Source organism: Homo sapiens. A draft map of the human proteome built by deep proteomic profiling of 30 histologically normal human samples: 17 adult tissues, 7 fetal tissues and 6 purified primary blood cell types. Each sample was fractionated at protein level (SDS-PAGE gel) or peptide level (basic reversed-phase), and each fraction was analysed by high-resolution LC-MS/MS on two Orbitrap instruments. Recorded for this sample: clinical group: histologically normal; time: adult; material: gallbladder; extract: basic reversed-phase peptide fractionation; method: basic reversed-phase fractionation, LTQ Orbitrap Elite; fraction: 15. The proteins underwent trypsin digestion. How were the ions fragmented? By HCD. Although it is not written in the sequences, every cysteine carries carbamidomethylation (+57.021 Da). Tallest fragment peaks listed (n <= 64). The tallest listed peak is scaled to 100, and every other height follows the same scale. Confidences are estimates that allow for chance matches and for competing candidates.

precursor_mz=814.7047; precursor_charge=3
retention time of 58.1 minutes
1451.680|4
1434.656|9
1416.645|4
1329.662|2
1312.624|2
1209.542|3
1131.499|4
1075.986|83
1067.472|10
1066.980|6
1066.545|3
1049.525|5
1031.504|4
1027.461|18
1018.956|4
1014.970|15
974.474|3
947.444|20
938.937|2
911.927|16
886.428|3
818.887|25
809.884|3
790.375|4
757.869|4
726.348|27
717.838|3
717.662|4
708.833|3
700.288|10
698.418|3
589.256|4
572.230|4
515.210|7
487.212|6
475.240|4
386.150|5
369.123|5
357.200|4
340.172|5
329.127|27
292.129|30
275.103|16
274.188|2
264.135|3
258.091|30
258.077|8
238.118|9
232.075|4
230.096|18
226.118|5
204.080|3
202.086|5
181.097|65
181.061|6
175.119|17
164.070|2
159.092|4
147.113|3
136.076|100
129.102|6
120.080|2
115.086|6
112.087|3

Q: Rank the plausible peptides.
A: YQPCAWGQPQCPQSIM[Oxidation]YRR [0.99]

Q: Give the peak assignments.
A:
* 175.119 = y1
* 1066.545 = y8
* 1451.680 = y11
* 726.348 = y11++
* 790.375 = y12++
* 818.887 = y13++
* 911.927 = y14++
* 947.444 = y15++
* 1027.461 = y16++
* 1075.986 = y17++
* 717.662 = y17+++
* 292.129 = b2
* 1049.525 = y8-NH3
* 1209.542 = y9-NH3
* 1434.656 = y11-NH3
* 717.838 = y11-NH3++
* 809.884 = y13-H2O++
* 938.937 = y15-NH3++
* 1018.956 = y16-NH3++
* 1066.980 = y17-H2O++
* 1067.472 = y17-NH3++
* 1131.499 = y18-NH3++
* 275.103 = b2-NH3
* 264.135 = a2
* 204.080 = internal CA-CO
* 226.118 = internal QP
* 230.096 = internal PC-CO
* 232.075 = internal CA
* 258.091 = internal PC
* 329.127 = internal PCA
* 386.150 = internal QPC
* 515.210 = internal PCAW
* 572.230 = internal PCAWG
* 700.288 = internal PCAWGQ
* 112.087 = imm R-NH3
* 136.076 = imm Y
* 159.092 = imm W